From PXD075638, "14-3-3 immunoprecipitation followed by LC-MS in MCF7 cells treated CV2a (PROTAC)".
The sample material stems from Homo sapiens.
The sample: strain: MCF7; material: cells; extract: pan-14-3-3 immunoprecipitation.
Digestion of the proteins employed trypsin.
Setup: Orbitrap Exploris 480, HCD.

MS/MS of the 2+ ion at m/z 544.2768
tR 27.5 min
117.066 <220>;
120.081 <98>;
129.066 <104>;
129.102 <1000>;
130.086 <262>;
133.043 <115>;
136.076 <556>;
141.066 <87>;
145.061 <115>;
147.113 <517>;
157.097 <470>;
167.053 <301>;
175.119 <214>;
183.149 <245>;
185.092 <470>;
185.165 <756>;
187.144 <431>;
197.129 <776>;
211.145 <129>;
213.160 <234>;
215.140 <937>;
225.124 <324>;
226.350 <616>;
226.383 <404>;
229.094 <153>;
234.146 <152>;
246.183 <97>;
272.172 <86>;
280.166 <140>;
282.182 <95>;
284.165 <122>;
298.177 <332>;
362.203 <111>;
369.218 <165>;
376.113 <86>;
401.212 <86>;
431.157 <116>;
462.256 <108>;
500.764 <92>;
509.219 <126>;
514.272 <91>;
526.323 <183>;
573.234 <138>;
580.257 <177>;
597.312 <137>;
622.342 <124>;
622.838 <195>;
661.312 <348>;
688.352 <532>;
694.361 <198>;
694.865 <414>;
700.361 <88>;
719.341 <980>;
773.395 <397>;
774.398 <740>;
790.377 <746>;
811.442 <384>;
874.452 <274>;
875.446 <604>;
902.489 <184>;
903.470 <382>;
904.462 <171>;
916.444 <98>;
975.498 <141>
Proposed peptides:
1) SPIAPC(+57.02)SLDK - 99%
Formula: C46H78N12O16S | Theoretical neutral mass: 1086.5379 Da | Share of listed intensity explained: 31% | Bond coverage: 6 of 9 | Protein match: M-phase inducer phosphatase 2 (CDC25B, P30305)
Interpreted peaks: 129.102 -> y1-H2O, 130.086 -> y1-NH3, 133.043 -> Imm-C(cam), 147.113 -> y1, 157.097 -> a2, 185.092 -> b2, 280.166 -> b3-H2O, 282.182 -> PIA internal, 298.177 -> b3, 369.218 -> b4, 462.256 -> y4, 500.764 -> y9²⁺, 573.234 -> PC(+57.02)SLD internal, 719.341 -> y6, 790.377 -> y7, 903.470 -> y8
Likely interfering peptide: VITIM(+15.99)QNPR [z=2] - 175.119 -> y1, 213.160 -> b2, 272.172 -> y2, 514.272 -> y4, 661.312 -> y5, 774.398 -> y6, 875.446 -> y7